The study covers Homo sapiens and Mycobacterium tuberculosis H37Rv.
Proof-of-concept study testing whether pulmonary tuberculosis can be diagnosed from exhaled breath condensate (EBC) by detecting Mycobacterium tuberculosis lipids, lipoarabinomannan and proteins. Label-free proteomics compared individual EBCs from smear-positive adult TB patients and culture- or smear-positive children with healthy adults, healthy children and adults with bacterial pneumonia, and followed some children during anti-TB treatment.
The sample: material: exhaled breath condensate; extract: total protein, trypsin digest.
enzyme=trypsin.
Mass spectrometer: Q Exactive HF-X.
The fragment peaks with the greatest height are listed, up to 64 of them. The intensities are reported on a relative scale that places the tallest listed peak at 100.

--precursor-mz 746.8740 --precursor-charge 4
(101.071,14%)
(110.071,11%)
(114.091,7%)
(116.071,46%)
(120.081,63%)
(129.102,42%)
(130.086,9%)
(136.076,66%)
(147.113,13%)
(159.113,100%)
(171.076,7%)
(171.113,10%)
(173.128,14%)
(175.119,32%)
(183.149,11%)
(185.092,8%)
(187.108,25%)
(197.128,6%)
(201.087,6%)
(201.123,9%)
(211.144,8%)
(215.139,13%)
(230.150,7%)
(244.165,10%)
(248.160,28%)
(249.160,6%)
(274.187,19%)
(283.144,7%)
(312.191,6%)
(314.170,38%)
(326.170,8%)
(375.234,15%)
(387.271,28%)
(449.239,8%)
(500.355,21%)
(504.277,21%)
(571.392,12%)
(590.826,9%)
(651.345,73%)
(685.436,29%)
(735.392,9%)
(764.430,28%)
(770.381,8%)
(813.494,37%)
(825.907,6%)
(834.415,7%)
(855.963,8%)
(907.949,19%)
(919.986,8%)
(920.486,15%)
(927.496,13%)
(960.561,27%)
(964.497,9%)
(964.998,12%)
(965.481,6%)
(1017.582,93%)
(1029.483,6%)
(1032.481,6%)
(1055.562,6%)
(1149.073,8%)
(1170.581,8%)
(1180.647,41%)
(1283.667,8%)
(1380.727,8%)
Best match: LPMNKDVC[Carbamidomethyl]DEGNTKVLDQYIFELSR - highly likely, 90%
Modifications: carbamidomethylation on C8
Molecular formula: C129H206N34O43S2
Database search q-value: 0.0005
Protein's organism: Bos taurus
Measured neutral mass: 2983.467 Da
Stretches of unproven order: L1-P2, M3-V15, L23-S24
Assignments: 651.345 y5 | 136.076 immonium Y | 120.081 immonium F | 175.119 y1 | 764.430 y6 | 504.277 y4 | 907.949 b16++ | 375.234 y3 | 101.071 immonium Q | 927.496 y7 | 183.149 a2 | 211.144 b2 | 1283.667 y10 | 1170.581 y9 | 1055.562 y8 | 1029.483 b18++